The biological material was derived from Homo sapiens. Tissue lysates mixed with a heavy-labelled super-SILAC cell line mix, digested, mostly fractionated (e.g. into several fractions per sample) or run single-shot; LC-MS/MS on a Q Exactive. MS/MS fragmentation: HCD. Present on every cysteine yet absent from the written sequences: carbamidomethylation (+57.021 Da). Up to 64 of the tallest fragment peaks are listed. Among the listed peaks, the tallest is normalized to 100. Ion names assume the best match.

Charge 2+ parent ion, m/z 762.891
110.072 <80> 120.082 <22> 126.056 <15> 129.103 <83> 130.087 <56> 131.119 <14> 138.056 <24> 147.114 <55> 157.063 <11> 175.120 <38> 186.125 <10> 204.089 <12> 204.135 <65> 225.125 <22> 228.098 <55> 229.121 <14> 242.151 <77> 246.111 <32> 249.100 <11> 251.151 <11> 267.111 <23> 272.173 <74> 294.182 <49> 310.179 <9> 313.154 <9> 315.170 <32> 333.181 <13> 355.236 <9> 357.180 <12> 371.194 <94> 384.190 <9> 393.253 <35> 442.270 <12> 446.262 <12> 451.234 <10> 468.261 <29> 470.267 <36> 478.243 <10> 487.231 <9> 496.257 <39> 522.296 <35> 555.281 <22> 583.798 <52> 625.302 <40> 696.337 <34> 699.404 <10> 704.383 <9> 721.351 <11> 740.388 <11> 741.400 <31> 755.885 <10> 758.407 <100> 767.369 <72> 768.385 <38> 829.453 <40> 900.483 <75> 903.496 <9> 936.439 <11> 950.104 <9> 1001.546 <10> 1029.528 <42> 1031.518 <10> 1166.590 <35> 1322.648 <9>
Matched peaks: 110.072 = immonium H, 129.103 = y1-H2O, 130.087 = y1-NH3, 147.114 = y1, 157.063 = b2-H2O, 186.125 = y2-H2O, 204.135 = y2, 228.098 = b3-H2O, 242.151 = internal-QL, 246.111 = b3, 249.100 = internal-HE-H2O, 251.151 = internal-LH, 267.111 = internal-HE, 313.154 = internal-PSQ, 315.170 = y3-H2O, 333.181 = y3, 371.194 = y7-NH3^2+, 384.190 = b8^2+, 446.262 = y4, 451.234 = internal-ALHE, 468.261 = a5, 478.243 = b5-H2O, 496.257 = b5, 555.281 = internal-PSQLE, 583.798 = y11^2+, 625.302 = b6, 696.337 = b7, 740.388 = y7-H2O, 758.407 = y7, 767.369 = b8, 829.453 = y8, 900.483 = y9, 1029.528 = y10, 1166.590 = y11
Peptide matches:
1. SSALHEAAPSQLEGK (0.99)
Share of listed intensity explained: 69%
Bond coverage: 10 of 14
Order not fixed by the main ion series: S1-A3, P9-Q11